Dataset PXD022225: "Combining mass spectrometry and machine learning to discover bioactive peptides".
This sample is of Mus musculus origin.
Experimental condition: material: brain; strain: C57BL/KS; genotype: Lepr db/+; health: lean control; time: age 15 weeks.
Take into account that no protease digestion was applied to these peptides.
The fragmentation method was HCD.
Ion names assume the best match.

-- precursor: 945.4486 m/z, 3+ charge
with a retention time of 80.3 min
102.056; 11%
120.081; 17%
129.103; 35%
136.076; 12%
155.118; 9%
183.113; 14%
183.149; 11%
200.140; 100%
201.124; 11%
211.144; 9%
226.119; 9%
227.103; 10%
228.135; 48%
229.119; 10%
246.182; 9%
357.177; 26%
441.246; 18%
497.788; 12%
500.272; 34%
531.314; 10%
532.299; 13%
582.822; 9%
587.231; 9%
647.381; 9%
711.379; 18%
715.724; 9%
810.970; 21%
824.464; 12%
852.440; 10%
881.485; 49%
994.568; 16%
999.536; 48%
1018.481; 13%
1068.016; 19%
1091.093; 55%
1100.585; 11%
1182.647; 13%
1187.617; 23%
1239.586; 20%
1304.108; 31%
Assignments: 1018.481 [y17²⁺] | 1068.016 [y18²⁺ +V] | 1239.586 [y21²⁺ +DDI] | 1304.108 [y22²⁺ +E] | 228.135 [b2 +NL] | 357.177 [b3 +E] | 587.231 [b5 +DD] | 200.140 [a2] | 102.056 [imm(E)] | 120.081 [imm(F)]
Possible identities:
#1 NLEDDIVFNTFRM(+15.99)GKAFQKEDTAE, 60%
Neutral mass: 2833.324 Da